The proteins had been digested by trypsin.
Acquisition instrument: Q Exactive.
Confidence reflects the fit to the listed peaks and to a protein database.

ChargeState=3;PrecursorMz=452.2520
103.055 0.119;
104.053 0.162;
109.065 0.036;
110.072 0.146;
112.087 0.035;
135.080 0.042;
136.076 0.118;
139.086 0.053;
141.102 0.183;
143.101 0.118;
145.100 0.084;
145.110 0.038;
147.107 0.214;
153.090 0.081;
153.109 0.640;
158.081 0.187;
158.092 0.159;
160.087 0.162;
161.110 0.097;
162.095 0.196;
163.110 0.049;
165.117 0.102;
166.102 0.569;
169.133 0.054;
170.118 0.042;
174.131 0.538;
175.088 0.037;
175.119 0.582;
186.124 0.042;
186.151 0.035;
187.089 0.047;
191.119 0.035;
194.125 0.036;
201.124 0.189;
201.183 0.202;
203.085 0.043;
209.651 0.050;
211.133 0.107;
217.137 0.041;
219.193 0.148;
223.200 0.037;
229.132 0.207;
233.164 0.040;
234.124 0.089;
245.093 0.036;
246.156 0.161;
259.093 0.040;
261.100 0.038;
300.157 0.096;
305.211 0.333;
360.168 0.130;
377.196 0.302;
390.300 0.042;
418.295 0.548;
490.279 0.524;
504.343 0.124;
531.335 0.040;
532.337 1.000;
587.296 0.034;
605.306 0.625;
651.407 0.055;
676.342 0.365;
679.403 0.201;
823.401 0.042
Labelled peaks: 175.119 (y1+ +R), 246.156 (y2+ +A), 377.196 (y3+ +M), 490.279 (y4+ +L), 605.306 (y5+ +D), 676.342 (y6+ +A), 418.295 (b1+ +[iTRAQ8plex]-L), 532.337 (b2+ +N), 679.403 (b3+ +F), 158.092 (y1-NH3+), 229.132 (y2-NH3+), 360.168 (y3-NH3+), 587.296 (y5-H2O+), 390.300 (a1+), 504.343 (a2+), 651.407 (a3+), 175.088 (int(MA-CO)), 203.085 (int(MA)), 300.157 (int(ADL)), 104.053 (imm M), 112.087 (imm R-NH3), 305.211 (whole tag)
Peptide: [iTRAQ8plex]-LNFADLMAR (99%)
PTMs: an iTRAQ 8-plex tag on the N-terminus | Elemental formula: C53[13C]7H99N16[15N]O16S | Calculated monoisotopic mass: 1353.7382 Da | Precursor mass error: -2.9 ppm | Bond coverage: 8 of 8 | Measured neutral mass: 1353.734 Da | Cleavage: one end was not made by the enzyme | Residues whose order the peaks leave open: none